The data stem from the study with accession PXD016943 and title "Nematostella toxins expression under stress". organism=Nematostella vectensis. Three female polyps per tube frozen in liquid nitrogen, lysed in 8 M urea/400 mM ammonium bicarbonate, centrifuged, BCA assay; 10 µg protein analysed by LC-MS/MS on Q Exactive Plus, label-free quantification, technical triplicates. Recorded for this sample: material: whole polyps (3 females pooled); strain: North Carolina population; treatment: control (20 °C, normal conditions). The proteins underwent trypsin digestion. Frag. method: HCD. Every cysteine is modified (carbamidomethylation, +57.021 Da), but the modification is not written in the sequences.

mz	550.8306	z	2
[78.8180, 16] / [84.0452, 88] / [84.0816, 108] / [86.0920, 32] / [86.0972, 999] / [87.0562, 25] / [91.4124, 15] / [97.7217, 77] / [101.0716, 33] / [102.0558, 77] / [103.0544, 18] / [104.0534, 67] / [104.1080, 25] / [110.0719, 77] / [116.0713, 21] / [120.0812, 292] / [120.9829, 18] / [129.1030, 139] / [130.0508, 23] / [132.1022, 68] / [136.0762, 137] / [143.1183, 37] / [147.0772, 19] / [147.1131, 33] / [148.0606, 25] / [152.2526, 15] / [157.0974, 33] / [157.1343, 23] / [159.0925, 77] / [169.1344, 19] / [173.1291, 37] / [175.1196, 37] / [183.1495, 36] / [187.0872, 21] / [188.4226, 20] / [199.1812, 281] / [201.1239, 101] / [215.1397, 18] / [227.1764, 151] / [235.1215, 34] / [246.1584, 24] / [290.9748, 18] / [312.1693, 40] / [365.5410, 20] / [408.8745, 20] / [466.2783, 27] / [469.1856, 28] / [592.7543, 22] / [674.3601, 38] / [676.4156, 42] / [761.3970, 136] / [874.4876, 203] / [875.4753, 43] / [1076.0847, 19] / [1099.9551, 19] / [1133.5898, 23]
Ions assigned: {"175.1196": "y1 +R", "246.1584": "y2 +A", "674.3601": "y5 +WLE", "761.3970": "y6 +S", "874.4876": "y7 +L", "227.1764": "b2 +LL", "199.1812": "a2", "173.1291": "int(LS-CO)", "201.1239": "int(LS)", "84.0452": "E-H2O immonium", "86.0972": "L/I immonium", "102.0558": "E immonium", "159.0925": "W immonium"}
Match: LLLSWLEAR (prob. 0.95)
Modifications: none; Chemical formula: C52H85N13O13; Neutral mass: 1099.647 Da